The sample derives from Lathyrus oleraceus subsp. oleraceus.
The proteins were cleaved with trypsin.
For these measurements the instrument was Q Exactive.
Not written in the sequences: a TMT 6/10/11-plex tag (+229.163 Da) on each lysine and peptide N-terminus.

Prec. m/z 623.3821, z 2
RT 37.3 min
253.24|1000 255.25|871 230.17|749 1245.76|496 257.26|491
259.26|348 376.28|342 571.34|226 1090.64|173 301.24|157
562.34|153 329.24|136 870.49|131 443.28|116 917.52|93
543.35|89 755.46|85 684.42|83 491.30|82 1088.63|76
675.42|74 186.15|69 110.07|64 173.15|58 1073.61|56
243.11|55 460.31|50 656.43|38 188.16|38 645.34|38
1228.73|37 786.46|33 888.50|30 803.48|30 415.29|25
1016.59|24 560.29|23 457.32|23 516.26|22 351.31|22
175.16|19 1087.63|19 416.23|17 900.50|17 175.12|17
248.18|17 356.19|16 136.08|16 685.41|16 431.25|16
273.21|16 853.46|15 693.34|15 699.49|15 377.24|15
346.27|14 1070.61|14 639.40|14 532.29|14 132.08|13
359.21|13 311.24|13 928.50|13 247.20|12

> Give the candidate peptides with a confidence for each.
VNQIADK
Probability correct: 0.99
Alternatives: nothing close

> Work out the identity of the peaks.
m/z 230.17: whole tag
m/z 1245.76: p
m/z 376.28: y1
m/z 571.34: b3
m/z 301.24: a1
m/z 562.34: y3
m/z 329.24: b1
m/z 870.49: b6
m/z 443.28: b2
m/z 917.52: y6
m/z 543.35: a3
m/z 755.46: b5
m/z 684.42: b4
m/z 491.30: y2
m/z 675.42: y4
m/z 656.43: a4
m/z 786.46: y5-NH3
m/z 803.48: y5
m/z 415.29: a2
m/z 900.50: y6-NH3
m/z 356.19: int. NQI
m/z 853.46: b6-NH3

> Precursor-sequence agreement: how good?
Calculated m/z 623.3820 implies an error of +0.2 ppm.

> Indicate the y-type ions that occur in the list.
y1, y2, y3, y4, y5 and y6.